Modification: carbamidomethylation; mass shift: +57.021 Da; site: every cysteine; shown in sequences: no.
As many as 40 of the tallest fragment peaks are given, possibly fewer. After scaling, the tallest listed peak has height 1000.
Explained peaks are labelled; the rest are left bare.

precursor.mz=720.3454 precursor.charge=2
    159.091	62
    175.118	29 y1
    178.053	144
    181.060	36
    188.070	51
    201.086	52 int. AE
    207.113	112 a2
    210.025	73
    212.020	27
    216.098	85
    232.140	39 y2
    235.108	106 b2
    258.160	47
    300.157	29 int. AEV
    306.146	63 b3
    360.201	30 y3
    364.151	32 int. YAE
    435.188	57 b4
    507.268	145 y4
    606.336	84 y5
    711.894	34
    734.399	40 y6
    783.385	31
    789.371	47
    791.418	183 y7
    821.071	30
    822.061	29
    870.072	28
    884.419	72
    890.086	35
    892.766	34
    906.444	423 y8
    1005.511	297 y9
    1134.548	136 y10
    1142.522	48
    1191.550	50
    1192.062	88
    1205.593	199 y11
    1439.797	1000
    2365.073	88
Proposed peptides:
  AYAEVDGQVFQGR, 0.90
Chemical formula: C63H94N18O21; Monoisotopic mass: 1438.6841 Da; Precursor mass error: -5.4 ppm; Residues the ladder does not order: A1-Y2

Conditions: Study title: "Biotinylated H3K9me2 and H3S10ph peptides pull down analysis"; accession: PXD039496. Sample origin: Mus musculus. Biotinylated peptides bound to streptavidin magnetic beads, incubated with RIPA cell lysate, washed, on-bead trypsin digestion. Recorded for this sample: strain: EGFP-SSC cell line; material: spermatogonial stem cell lysate; treatment: H3S10ph peptide bait; time: 48 h differentiation co-culture; extract: biotin-streptavidin peptide pull-down, on-bead digest. Protein digestion was performed with trypsin. The measurements were made on Orbitrap Fusion Lumos. Peaks come from MaxQuant's processed lists, in which most multiply charged fragments are given as 1+.